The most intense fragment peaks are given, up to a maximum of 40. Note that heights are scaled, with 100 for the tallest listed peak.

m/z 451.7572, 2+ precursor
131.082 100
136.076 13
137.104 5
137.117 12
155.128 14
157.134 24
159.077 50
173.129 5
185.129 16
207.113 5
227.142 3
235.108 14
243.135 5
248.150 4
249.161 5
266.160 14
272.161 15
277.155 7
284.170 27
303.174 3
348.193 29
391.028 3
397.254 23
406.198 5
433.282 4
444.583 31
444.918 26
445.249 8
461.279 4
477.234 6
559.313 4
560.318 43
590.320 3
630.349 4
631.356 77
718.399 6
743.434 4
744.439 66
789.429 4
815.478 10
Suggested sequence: SALAYLEK[+8.0142]
Certainty: confident, 99%
PTMs: a heavy SILAC label on K8 | Calculated monoisotopic mass: 901.5000 Da | Error: -0.2 ppm | Intensity explained: 83% | Bonds covered: 7 of 7 | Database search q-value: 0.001 | From protein: Putative monooxygenase YdhR (ydhR, P0ACX3) | Position in protein: 61-68 | Species: Escherichia coli | Order not fixed by the main ion series: none
Peak annotations: a2 = 131.082 | y5 = 631.356 | y6 = 744.439 | b2 = 159.077 | y4 = 560.318 | internal LAY = 348.193 | y2 = 284.170 | internal AL-CO = 157.134 | y3 = 397.254 | internal AL = 185.129 | b3 = 272.161 | y1 = 155.128 | y2-H2O = 266.160 | internal AY = 235.108 | immonium Y = 136.076 | y1-H2O = 137.117 | y7 = 815.478 | internal YL = 277.155 | internal AYLE = 477.234 | internal YL-CO = 249.161 | internal LE = 243.135 | internal YLE = 406.198 | internal AY-CO = 207.113 | internal LAYL = 461.279

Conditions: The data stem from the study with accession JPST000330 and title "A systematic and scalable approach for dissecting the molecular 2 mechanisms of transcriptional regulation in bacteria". The sample under study is from Escherichia coli. The enzyme used for digestion was trypsin. The instrument in this experiment was LTQ Orbitrap Elite; ions were fragmented by HCD.